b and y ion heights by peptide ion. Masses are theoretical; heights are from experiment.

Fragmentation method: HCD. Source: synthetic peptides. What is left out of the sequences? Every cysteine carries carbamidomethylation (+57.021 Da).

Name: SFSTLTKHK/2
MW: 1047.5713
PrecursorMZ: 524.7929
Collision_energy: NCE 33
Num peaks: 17
147.113 44 y1+
235.108 66 b2+
257.161 4 y4++
284.172 49 y2+
313.703 3 y5++
322.140 10 b3+
364.227 6 y6++
407.743 31 y7++
412.267 11 y3+
481.277 15 y8++
513.314 30 y4+
536.271 2 b5+
626.398 27 y5+
637.319 2 b6+
727.446 31 y6+
814.478 100 y7+
902.473 8 b8+

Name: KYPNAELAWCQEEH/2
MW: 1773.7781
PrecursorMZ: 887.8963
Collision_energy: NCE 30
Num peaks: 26
156.077 73 y1+
285.119 20 y2+
292.166 30 b2+
389.218 2 b3+
414.162 14 y3+
503.261 2 b4+
542.221 11 y4+
574.298 5 b5+
681.319 2 b11++
702.251 44 y5+
703.341 6 b6+
742.317 100 y12++
745.840 2 b12++
816.425 7 b7+
823.849 28 y13++
887.462 58 b8+
959.368 54 y7+
1072.452 30 y8+
1201.494 15 y9+
1233.572 3 b10+
1272.531 17 y10+
1361.631 2 b11+
1386.574 7 y11+
1483.627 21 y12+
1490.673 3 b12+
1619.716 2 b13+

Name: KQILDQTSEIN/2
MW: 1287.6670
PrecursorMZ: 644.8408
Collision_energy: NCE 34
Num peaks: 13
133.061 100 y1+
246.145 36 y2+
257.161 5 b2+
363.711 4 b6++
370.245 21 b3+
414.235 4 b7++
483.329 25 b4+
598.356 24 b5+
726.414 15 b6+
827.462 17 b7+
914.494 12 b8+
1043.537 68 b9+
1156.621 9 b10+

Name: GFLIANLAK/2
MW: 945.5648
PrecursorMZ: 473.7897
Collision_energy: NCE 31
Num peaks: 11
147.113 8 y1+
205.097 65 b2+
218.150 17 y2+
315.203 1 y6++
318.181 29 b3+
331.234 12 y3+
371.745 2 y7++
445.277 16 y4+
516.314 99 y5+
629.398 100 y6+
742.482 63 y7+

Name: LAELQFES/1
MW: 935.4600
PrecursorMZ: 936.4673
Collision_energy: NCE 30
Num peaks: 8
185.128 46 b2+
314.171 100 b3+
382.161 6 y3+
427.255 27 b4+
510.219 6 y4+
555.314 14 b5+
702.382 9 b6+
831.425 4 b7+

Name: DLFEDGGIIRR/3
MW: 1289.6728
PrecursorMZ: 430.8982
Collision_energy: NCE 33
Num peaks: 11
175.119 23 y1+
229.118 10 b2+
307.708 2 y5++
331.220 1 y2+
336.219 72 y6++
393.733 30 y7++
444.304 2 y3+
458.254 44 y8++
531.788 100 y9++
671.431 3 y6+
786.458 3 y7+

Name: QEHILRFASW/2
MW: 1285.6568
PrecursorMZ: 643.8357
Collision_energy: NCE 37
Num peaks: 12
205.097 67 y1+
258.108 7 b2+
292.129 44 y2+
395.167 18 b3+
515.285 21 y8++
541.791 12 b9++
666.336 23 y5+
777.437 7 b6+
779.420 100 y6+
892.504 87 y7+
1029.563 65 y8+
1158.605 14 y9+

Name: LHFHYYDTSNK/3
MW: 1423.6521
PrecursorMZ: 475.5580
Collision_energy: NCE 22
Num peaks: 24
147.113 5 y1+
251.150 29 b2+
261.156 3 y2+
268.142 9 b4++
348.188 4 y3+
349.674 20 b5++
364.167 3 y6++
398.219 4 b3+
431.206 19 b6++
445.698 23 y7++
449.235 18 y4+
488.719 26 b7++
514.228 8 y8++
535.278 30 b4+
539.243 6 b8++
564.262 38 y5+
582.759 5 b9++
587.762 100 y9++
639.781 4 b10++
656.291 54 y10++
698.341 9 b5+
727.326 33 y6+
890.389 14 y7+
1027.448 2 y8+